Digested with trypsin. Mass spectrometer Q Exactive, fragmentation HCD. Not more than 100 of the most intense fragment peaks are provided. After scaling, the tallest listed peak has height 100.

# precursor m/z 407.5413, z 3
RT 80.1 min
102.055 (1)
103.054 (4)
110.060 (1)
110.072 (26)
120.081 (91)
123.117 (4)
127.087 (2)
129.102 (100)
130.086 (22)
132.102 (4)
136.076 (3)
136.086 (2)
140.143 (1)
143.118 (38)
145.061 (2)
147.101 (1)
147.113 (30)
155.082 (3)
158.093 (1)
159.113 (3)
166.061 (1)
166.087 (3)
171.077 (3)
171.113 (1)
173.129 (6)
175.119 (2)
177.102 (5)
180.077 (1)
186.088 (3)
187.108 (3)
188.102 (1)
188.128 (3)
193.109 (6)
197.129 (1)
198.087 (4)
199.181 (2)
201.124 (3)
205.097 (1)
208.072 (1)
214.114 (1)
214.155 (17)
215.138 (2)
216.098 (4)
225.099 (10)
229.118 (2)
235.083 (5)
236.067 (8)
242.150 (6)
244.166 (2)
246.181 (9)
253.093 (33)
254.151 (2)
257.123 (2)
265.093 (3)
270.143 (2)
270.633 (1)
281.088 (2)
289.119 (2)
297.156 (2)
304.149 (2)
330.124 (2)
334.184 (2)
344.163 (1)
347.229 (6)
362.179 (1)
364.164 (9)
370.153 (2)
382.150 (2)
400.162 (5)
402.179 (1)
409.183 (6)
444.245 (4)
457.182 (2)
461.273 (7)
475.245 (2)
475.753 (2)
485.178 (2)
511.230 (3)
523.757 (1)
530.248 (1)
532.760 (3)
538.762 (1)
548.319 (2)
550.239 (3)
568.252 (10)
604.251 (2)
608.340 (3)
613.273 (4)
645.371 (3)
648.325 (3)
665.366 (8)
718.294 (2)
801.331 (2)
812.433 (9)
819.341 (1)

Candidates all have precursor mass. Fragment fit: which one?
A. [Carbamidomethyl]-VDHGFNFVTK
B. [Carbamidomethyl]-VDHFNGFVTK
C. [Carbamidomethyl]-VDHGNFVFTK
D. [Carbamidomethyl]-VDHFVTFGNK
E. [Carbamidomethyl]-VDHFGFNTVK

Which one? E, [Carbamidomethyl]-VDHFGFNTVK. Matched fragment ions of the b and y series: 10 for A, 9 for B, 7 for C, 7 for D and 12 for E.

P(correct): 85%
Fragment ions: immonium H = 110.072, immonium F = 120.081, a1 = 129.102, y1-17 = 130.086, y1 = 147.113, TV-28 internal = 173.129, NT-28 internal = 188.102, NT-18 internal = 198.087, TV internal = 201.124, b3(2+) = 205.097, NT internal = 216.098, DH-28 internal = 225.099, y2 = 246.181, DH internal = 253.093, y3 = 347.229, DHF internal = 400.162, b3 = 409.183, y4-17 = 444.245, DHFG internal = 457.182, y4 = 461.273, y8(2+) = 475.245, y9-18(2+) = 523.757, y9(2+) = 532.760, y5 = 608.340, b5 = 613.273, y6 = 665.366, y7 = 812.433